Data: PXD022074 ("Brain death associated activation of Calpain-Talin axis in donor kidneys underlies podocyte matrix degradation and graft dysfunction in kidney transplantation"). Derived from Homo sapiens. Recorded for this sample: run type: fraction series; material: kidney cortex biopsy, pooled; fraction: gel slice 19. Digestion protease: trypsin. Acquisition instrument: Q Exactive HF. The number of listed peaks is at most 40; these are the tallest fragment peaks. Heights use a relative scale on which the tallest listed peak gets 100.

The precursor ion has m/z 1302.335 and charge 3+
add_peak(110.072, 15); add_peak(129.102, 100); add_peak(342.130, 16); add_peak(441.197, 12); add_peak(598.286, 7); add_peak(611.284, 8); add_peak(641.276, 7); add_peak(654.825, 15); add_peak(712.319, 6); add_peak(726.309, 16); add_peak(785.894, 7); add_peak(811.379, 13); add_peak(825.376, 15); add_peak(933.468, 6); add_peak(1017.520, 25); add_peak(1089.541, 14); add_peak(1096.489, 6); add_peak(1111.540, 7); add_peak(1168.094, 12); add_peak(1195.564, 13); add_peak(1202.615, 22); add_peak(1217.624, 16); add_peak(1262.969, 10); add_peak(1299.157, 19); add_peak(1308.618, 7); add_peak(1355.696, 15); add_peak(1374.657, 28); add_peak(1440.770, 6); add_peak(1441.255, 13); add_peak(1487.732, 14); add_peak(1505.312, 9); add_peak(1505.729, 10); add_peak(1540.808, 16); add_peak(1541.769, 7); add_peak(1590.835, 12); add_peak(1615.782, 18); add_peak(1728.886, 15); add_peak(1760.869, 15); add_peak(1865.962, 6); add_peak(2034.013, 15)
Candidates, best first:
1) C(+39.99)LKPEDVAEAVIYVLSTPAHIQIGDIQMRPTEQVT | 70%
Neutral mass: 3903.983 Da
Peak labels:
m/z 110.072: immonium H
m/z 342.130: int. PED
m/z 441.197: int. PEDV
m/z 598.286: b11++
m/z 611.284: b5
m/z 641.276: int. PEDVAE
m/z 654.825: b12++
m/z 726.309: b6
m/z 785.894: b14++
m/z 825.376: b7
m/z 933.468: y16++
m/z 1017.520: y18++
m/z 1089.541: y9
m/z 1096.489: b10
m/z 1111.540: y20++
m/z 1168.094: y21++
m/z 1195.564: b11
m/z 1202.615: y10
m/z 1217.624: y22++
m/z 1299.157: y23++
m/z 1308.618: b12
m/z 1355.696: y24++
m/z 1374.657: y12
m/z 1440.770: y26++
m/z 1487.732: y13
m/z 1505.312: y27++
m/z 1540.808: y28++
m/z 1615.782: y14
m/z 1728.886: y15
m/z 1760.869: y32++
m/z 1865.962: y16
m/z 2034.013: y18